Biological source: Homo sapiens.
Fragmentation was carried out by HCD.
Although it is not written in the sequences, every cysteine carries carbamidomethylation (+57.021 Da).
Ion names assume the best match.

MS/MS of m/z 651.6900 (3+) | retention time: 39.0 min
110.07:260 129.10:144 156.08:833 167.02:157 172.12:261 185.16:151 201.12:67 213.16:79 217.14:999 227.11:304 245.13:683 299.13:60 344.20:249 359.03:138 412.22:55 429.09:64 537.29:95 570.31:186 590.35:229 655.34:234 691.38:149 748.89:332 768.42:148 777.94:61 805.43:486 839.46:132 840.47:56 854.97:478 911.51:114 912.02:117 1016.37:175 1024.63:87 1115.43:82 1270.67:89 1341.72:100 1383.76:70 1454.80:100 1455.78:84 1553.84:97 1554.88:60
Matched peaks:
  156.08 y1 +H
  227.11 y2 +A
  590.35 y11^2
  691.38 y13^2 +SD
  748.89 y14^2 +D
  805.43 y15^2 +L
  537.29 y15^3
  854.97 y16^2 +V
  570.31 y16^3
  911.51 y17^2 +L
  245.13 b2 +ML
  344.20 b3 +V
  217.14 a2
  185.16 internal LV-CO
  213.16 internal LV
  110.07 Imm-H
Top hit: MLVLDSDKRITAAQALAH
ID confidence: probable, 90%
Elemental formula: C84H145N25O26S; Monoisotopic mass: 1952.0513 Da; Mass error: -1.6 ppm; Matched intensity: 68%; Cleavages seen: 8 of 17; From protein: Mitogen-activated protein kinase 14 (MAPK14, Q16539); Position in protein: 288-305; Precursor neutral mass: 1952.048 Da; Residues the ladder does not order: S6-D7, K8-L16